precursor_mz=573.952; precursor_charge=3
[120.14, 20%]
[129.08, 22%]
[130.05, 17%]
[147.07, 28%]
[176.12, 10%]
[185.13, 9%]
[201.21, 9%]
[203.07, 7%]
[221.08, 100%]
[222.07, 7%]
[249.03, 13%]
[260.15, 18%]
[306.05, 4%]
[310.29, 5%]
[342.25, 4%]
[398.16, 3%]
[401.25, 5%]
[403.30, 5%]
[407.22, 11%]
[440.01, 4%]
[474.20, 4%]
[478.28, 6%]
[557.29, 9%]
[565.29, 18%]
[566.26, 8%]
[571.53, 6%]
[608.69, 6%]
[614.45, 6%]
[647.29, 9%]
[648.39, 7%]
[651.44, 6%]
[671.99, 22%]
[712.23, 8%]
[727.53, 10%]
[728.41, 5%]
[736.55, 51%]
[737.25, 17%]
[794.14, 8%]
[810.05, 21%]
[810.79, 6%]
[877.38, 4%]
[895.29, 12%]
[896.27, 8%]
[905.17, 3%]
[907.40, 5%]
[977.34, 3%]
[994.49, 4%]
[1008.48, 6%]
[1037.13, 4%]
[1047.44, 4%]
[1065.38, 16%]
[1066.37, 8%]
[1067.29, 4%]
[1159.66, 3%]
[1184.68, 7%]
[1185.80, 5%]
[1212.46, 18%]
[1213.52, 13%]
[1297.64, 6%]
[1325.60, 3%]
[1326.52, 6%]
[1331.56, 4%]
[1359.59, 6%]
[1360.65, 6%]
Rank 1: TFEDRMDLFSAFIK
Certainty: 99%
Modified residues: none
Formula: C79H118N18O23S
Residues the ladder does not order: R5-D7
Assignments:
ion	m/z
imm F	120.14
y1-H2O	129.08
y1	147.07
a2	221.08
b2	249.03
y2	260.15
y3	407.22
y4	478.28
y5	565.29
y5 iso1	566.26
y10^2	614.45
y11^2	671.99
y6	712.23
y12-H2O^2	727.53
y12^2	736.55
y13^2	810.05
b7-H2O	877.38
b7	895.29
b7 iso1	896.27
b8	1008.48
y11-NH3	1325.60

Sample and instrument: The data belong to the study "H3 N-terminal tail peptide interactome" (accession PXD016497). Origin (species): Xenopus laevis. Sample conditions: material: egg extract; extract: biotinylated H3.3 N-terminal tail peptide pull-down, streptavidin beads. Digestion protease: trypsin. Recorded with HCD fragmentation (instrument: Orbitrap Fusion). Fragment m/z values are accurate only to about 0.5.